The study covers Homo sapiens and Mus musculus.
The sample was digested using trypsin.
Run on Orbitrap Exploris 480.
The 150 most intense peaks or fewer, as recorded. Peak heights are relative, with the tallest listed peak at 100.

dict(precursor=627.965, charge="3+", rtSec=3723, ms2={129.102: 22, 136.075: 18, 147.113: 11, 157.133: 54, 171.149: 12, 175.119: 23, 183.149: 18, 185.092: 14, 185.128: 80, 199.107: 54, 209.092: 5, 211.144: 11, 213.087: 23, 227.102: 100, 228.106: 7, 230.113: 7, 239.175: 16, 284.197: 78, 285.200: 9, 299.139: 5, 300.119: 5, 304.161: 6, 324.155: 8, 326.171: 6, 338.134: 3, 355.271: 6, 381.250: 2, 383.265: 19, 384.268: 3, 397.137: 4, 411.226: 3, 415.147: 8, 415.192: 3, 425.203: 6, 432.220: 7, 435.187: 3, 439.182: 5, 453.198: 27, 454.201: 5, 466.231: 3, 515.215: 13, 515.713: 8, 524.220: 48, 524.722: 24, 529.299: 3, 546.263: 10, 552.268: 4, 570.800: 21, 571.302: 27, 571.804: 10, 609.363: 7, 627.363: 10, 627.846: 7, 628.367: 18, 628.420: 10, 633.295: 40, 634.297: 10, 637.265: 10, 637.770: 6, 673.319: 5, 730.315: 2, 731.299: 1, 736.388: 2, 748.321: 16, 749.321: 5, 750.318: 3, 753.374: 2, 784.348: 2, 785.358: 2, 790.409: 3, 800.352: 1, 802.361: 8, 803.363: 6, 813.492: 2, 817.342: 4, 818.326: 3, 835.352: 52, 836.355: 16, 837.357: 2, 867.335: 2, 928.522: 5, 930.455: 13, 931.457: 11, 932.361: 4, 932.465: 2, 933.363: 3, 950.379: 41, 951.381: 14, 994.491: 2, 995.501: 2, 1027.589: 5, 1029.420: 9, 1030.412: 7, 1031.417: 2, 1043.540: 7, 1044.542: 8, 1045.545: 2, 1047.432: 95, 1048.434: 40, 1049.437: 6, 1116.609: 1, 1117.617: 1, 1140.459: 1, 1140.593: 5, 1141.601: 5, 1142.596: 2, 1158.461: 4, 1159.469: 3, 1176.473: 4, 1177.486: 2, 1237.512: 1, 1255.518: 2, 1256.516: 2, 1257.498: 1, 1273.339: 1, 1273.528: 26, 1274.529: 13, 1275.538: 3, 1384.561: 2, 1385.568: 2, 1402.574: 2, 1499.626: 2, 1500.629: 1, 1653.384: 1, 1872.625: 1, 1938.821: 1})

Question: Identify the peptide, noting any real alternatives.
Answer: ALVVPEPEPDSDSNQER - 99%

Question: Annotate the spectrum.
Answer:
157.133: a(2)
175.119: y(1)
185.092: internal PD-CO
185.128: b(2)
199.107: internal PE-CO
209.092: internal PE-H2O
213.087: internal PD
227.102: internal PE
228.106: internal PE iso1
284.197: b(3)
285.200: b(3) iso1
300.119: internal PDS
304.161: y(2)
324.155: internal PEP
326.171: internal VPE
355.271: a(4)
383.265: b(4)
384.268: b(4) iso1
415.147: internal PDSD
415.192: y(3)-NH3
432.220: y(3)
439.182: internal PEPD
453.198: internal PEPE
454.201: internal PEPE iso1
515.215: y(9)-H2O++
515.713: y(9)-H2O++ iso1
524.220: y(9)++
524.722: y(9)++ iso1
546.263: y(4)
609.363: b(6)
633.295: y(5)
634.297: y(5) iso1
637.265: y(11)++
637.770: y(11)++ iso1
730.315: y(6)-H2O
731.299: y(6)-NH3
748.321: y(6)
749.321: y(6) iso1
750.318: y(6) iso2
817.342: y(7)-H2O
818.326: y(7)-NH3
835.352: y(7)
836.355: y(7) iso1
837.357: y(7) iso2
932.361: y(8)-H2O
933.363: y(8)-H2O iso1
950.379: y(8)
951.381: y(8) iso1
1029.420: y(9)-H2O
1047.432: y(9)
1048.434: y(9) iso1
1049.437: y(9) iso2
1158.461: y(10)-H2O
1159.469: y(10)-H2O iso1
1176.473: y(10)
1177.486: y(10) iso1
1255.518: y(11)-H2O
1256.516: y(11)-H2O iso1
1273.528: y(11)
1274.529: y(11) iso1
1275.538: y(11) iso2
1384.561: y(12)-H2O
1385.568: y(12)-H2O iso1
1402.574: y(12)
1499.626: y(13)
1500.629: y(13) iso1
Probably mixed in: IPLKEYSFEK (2+, m/z 627.34): y(1) 147.113, b(2) 211.144, y(5) 673.319, y(6) 802.361, y(7) 930.455, y(8) 1043.540, y(9) 1140.593